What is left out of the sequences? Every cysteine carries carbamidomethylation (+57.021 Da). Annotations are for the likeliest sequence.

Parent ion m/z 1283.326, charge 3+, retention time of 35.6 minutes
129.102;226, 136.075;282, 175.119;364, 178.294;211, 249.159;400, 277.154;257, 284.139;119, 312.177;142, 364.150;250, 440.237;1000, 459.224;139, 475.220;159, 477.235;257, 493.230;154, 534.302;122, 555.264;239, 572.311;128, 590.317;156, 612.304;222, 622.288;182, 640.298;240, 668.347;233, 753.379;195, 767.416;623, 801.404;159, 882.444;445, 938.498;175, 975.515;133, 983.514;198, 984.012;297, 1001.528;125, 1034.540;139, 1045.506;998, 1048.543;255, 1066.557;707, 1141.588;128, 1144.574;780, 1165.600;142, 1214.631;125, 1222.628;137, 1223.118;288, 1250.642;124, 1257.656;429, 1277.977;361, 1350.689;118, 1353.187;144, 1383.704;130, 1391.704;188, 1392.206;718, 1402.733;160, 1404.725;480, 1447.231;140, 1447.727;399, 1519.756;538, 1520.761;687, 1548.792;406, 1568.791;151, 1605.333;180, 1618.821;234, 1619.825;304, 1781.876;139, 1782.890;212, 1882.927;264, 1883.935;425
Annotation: 136.075 = immonium Y, 175.119 = y1, 249.159 = a2, 277.154 = b2, 284.139 = internal-PW, 312.177 = y2, 364.150 = internal-SEF, 440.237 = y3, 475.220 = b4-H2O, 477.235 = internal-SEFL, 493.230 = b4, 555.264 = y4, 612.304 = a5, 622.288 = b5-H2O, 640.298 = b5, 668.347 = y5, 753.379 = b6, 767.416 = y6, 801.404 = y13-NH3++, 882.444 = y7, 938.498 = b8, 983.514 = b17++, 984.012 = b17++ 13C, 1045.506 = y8, 1048.543 = b9-H2O, 1066.557 = b9, 1144.574 = y9, 1222.628 = b21++, 1257.656 = y10, 1391.704 = y23++, 1404.725 = y11, 1447.231 = y24-NH3++, 1447.727 = y24-NH3++ 13C, 1519.756 = y12, 1520.761 = y12 13C, 1618.821 = y13, 1619.825 = y13 13C, 1781.876 = y14, 1782.890 = y14 13C, 1882.927 = y15, 1883.935 = y15 13C
Best candidate: LYSEFLGKQPWFAGNKVTYVDFLVYDVLDQHR (0.99)
Formula: C183H263N43O49 | Monoisotopic mass: 3846.9410 Da | Share of listed intensity explained: 75% | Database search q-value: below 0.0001 | Protein: Glutathione S-transferase Mu 2 (Gstm2, P15626) | Neutral mass: 3846.956 Da

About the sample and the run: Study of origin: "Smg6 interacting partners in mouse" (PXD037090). The sample derives from Mus musculus. Proteins were proteolysed with trypsin. The instrument was LTQ Orbitrap Elite, and the fragmentation method was HCD.